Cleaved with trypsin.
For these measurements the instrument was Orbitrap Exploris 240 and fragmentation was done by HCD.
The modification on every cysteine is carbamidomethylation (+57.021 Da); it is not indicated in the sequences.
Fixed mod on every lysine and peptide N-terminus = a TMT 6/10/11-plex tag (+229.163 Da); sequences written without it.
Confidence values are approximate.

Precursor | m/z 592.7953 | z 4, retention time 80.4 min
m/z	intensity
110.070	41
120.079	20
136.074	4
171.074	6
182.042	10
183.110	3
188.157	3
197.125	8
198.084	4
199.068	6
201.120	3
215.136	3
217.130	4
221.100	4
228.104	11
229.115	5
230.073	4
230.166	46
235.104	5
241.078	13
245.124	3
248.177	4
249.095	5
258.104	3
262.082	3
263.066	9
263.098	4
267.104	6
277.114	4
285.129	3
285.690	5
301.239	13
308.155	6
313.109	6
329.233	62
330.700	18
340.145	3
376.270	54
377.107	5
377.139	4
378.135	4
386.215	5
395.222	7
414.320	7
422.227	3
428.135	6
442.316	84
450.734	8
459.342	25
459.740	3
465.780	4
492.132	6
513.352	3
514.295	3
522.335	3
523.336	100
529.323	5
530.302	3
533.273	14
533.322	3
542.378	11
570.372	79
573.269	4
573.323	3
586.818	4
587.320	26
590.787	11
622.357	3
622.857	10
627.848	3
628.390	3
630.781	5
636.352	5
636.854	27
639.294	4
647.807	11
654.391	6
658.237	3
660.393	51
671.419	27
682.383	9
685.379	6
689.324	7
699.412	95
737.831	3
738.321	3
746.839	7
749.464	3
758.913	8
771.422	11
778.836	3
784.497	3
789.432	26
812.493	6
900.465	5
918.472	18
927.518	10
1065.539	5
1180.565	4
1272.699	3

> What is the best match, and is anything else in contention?
VLQELDM[+15.9949]NDFEEHFK - very strong

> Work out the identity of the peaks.
ion	m/z
y2	523.336
b4	699.412
b2	442.316
b3	570.372
b1	329.233
y1	376.270
y3	660.393
tag ion	230.166
immonium H	110.070
a4	671.419
y4	789.432
immonium F	120.079
y5	918.472
y3^2+	330.700
y6^2+	533.273
a1	301.239
y7^2+	590.787
a3	542.378
y8^2+	647.807
y4-18	771.422
b6	927.518
internal-DM[+15.9949]	263.066
b4-17	682.383
y5-18^2+	450.734
a2	414.320
y10-64^2+	746.839
y4^2+	395.222
b5	812.493
internal-EH	267.104
internal-DM[+15.9949]ND	492.132
y6	1065.539
y5-18	900.465
y4-18^2+	386.215
internal-DF-28	235.104
internal-LD	229.115
internal-DM[+15.9949]N	377.107
internal-EH-18	249.095
internal-DF	263.098
internal-FE	277.114
internal-ND	230.073
y7	1180.565
y8-17^2+	639.294
internal-NDF	377.139
internal-LD-28	201.120
y5^2+	459.740
y10^2+	778.836
internal-QE	258.104
internal-HF	285.129
internal-M[+15.9949]N	262.082
a5	784.497

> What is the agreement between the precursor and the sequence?
The expected m/z is 592.8028, making the error -12.7 ppm.